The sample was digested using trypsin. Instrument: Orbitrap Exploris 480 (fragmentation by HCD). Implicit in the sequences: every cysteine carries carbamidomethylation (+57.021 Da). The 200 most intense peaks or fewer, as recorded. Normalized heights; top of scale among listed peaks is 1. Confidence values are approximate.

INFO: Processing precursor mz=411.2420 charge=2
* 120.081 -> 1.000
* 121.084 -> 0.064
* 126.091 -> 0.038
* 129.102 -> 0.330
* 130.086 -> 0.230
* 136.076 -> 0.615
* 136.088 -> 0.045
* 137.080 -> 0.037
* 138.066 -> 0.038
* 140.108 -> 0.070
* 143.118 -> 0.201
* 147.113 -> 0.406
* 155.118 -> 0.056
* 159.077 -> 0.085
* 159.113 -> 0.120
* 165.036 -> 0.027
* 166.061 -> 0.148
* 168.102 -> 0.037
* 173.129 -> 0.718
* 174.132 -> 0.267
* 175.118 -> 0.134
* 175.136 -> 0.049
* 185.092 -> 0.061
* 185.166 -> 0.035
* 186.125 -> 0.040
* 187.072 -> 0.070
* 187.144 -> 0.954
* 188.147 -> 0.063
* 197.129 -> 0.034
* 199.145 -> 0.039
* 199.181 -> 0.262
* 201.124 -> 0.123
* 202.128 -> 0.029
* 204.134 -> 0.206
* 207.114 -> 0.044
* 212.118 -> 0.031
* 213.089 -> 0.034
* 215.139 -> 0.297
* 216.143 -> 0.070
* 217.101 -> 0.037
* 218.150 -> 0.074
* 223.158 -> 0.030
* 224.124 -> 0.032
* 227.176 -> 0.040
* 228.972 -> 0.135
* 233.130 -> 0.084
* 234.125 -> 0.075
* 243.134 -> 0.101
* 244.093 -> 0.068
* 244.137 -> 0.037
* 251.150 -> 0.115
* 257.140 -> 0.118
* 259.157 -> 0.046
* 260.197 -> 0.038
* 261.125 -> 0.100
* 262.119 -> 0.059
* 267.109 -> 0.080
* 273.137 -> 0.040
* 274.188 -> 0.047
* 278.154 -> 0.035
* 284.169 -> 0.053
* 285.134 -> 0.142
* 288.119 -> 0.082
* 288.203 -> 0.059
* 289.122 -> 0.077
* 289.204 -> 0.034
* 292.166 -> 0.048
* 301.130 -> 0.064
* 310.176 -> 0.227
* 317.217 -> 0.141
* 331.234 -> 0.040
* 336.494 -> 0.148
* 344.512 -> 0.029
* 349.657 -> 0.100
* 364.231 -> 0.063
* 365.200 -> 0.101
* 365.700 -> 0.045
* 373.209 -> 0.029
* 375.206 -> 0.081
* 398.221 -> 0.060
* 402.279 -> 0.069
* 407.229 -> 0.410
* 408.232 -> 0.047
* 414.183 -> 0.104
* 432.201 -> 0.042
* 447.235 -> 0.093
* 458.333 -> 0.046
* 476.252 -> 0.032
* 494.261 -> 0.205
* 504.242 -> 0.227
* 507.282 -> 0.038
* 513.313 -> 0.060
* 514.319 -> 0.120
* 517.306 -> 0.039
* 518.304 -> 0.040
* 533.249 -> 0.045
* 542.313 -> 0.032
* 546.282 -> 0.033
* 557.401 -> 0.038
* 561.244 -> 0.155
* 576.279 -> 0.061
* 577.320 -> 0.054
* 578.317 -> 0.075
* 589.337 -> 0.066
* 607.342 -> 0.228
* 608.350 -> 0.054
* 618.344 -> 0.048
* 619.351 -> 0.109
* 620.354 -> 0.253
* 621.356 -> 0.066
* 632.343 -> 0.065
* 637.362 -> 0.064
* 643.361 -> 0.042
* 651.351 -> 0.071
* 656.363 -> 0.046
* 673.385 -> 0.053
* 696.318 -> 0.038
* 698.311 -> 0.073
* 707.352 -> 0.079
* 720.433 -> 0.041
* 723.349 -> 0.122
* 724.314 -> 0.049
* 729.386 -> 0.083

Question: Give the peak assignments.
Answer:
y1 +K	147.11
y2 +Y	310.18
y3 +P	407.23
y4 +S	494.26
y5 +L	607.34
y6 +L	720.43
b2 +TL	215.14
y1-H2O	129.10
y1-NH3	130.09
y2-H2O	292.17
y4-H2O	476.25
y5-H2O	589.34
b2-H2O	197.13
a2	187.14
imm. Y	136.08
imm. Y 13C	137.08
a2 13C	188.15
b2 13C	216.14
y3 13C	408.23
y5 13C	608.35

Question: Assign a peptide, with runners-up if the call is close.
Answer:
1. TLLSPYK (99%)

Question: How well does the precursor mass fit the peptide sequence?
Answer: The deviation from the calculated m/z of 411.2420 is 0.0 ppm.

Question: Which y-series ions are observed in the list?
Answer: y1, y2, y3, y4, y5 and y6.

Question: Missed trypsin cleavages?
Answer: Count: 0.

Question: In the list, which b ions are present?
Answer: b2.